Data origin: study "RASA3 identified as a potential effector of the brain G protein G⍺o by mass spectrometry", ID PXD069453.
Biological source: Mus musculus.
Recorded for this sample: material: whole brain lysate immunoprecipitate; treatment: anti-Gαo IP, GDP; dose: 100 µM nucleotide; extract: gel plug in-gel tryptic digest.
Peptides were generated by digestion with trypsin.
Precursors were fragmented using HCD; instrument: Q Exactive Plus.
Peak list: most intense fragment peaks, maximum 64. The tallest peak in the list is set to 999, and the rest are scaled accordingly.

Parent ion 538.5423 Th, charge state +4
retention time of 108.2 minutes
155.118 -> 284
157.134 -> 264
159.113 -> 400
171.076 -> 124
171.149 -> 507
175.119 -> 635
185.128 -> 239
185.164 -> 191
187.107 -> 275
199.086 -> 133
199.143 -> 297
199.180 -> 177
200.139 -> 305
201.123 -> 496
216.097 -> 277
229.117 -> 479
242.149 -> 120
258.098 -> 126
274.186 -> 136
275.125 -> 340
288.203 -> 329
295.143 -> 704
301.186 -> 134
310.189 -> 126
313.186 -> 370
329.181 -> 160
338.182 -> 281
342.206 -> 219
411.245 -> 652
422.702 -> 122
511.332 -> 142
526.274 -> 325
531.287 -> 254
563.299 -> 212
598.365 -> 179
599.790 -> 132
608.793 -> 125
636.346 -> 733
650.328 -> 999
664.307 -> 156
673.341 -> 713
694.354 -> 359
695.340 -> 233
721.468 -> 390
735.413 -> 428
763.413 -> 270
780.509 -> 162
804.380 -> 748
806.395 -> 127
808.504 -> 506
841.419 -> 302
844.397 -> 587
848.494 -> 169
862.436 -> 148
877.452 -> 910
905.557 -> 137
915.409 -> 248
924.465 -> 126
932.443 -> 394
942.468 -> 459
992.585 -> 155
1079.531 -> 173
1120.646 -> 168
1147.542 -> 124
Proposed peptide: VSGALIRPLPSQQMFDHVR
Assignment confidence: high
Mods: none | Molecular formula: C95H155N29O26S | Cleavages seen: 9 of 18 | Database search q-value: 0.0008 | Source protein: Protein disulfide-isomerase TMX3 (Tmx3, Q8BXZ1) | Position in protein: 132-150 | Organism: Mus musculus | Measured neutral mass: 2150.140 Da | Residues the ladder does not order: V1-S2, G3-P10, S11-Q12
Ion assignments:
175.119 y1
274.186 y2
411.245 y3
526.274 y4
673.341 y5
804.380 y6
932.443 y7
1147.542 y9
187.107 b2
915.409 y7-NH3
862.436 b16-NH3++
159.113 a2
216.097 int. SGA
242.149 int. GAL
329.181 int. SGAL